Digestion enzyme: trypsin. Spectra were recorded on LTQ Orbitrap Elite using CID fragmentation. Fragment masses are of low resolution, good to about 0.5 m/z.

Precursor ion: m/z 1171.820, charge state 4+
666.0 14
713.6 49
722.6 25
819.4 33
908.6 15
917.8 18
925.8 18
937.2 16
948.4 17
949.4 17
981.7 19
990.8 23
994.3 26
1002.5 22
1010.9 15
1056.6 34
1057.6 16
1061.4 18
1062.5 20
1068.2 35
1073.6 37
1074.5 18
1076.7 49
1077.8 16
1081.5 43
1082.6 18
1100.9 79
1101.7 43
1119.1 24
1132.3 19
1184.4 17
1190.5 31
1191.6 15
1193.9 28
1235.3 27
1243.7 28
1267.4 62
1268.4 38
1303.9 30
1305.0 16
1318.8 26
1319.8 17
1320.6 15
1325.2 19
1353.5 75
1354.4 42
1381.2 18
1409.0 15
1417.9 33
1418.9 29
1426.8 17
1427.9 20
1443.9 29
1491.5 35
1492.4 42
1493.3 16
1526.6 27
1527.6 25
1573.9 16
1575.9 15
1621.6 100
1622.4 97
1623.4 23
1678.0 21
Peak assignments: 819.4 y6; 948.4 y7; 1061.4 y8; 1190.5 y9; 1318.8 y10; 1100.9 y18++; 1193.9 y19++; 1267.4 y20++; 1353.5 y22++; 1417.9 y23++; 1491.5 y24++; 1621.6 y26++; 1081.5 y26+++; 1678.0 y27++; 1119.1 y27+++; 1002.5 b9; 1073.6 b10; 666.0 b12++; 1443.9 b13; 722.6 b13++; 990.8 b17++; 1076.7 b19++; 1426.8 b13-NH3; 1056.6 b27+++ or b10-NH3; 1074.5 b10 isotope; 1191.6 y9 isotope; 1319.8 y10 isotope
Leading candidate: QATEDRLTSAKELPYFEGDFWPNVLEESIKELEQEEEER 0.90
PTMs: none; Formula: C206H311N51O74; Matched intensity: 50%; Measured neutral mass: 4683.251 Da; Order not fixed by the main ion series: Q1-S9, K11-E12, P14-Y15, G18-D19, P22-I29, Q34-R39